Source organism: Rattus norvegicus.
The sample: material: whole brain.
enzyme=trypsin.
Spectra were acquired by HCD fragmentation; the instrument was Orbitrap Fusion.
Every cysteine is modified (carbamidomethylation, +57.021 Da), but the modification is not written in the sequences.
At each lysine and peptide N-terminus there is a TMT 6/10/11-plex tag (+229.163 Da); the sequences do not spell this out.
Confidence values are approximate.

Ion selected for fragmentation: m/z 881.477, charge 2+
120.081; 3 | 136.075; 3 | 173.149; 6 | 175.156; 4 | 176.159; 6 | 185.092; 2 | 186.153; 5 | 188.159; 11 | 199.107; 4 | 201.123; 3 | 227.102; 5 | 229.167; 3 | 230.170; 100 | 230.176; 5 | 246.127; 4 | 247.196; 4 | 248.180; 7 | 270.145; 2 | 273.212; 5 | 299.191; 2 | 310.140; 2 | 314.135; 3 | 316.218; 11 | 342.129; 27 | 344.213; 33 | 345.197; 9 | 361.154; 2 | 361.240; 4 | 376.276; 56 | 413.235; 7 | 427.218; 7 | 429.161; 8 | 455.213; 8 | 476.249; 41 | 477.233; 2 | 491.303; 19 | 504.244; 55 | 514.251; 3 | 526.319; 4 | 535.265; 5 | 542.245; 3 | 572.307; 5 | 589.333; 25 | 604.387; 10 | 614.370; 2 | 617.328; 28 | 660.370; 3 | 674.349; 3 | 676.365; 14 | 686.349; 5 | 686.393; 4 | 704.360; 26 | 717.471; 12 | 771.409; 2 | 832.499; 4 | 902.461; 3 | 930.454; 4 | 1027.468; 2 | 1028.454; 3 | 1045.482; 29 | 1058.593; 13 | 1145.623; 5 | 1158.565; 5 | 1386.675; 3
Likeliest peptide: NCLSPEDIIDK, very high, 99%
Mods: only the fixed ones
Elemental formula: C70[13C]8H130N16[15N]2O25S
Intensity explained: 81%
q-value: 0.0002
Organism: Rattus norvegicus
Peaks accounted for: internal-SP = 185.092 | internal-PE-CO = 199.107 | internal-LS = 201.123 | internal-PE = 227.102 | intact tag = 230.170 | internal-SPE = 314.135 | a1 = 316.218 | internal-PED = 342.129 | b1 = 344.213 | internal-CLS = 361.154 | y1 = 376.276 | internal-LSPE = 427.218 | internal-SPED = 429.161 | internal-PEDI = 455.213 | a2 = 476.249 | y2 = 491.303 | b2 = 504.244 | a3 = 589.333 | y3 = 604.387 | b3 = 617.328 | a4 = 676.365 | b4-H2O = 686.349 | b4 = 704.360 | y4 = 717.471 | y5 = 832.499 | a6 = 902.461 | b6 = 930.454 | b7-H2O = 1027.468 | b7-NH3 = 1028.454 | b7 = 1045.482 | y7 = 1058.593 | y8 = 1145.623 | b8 = 1158.565 | b10 = 1386.675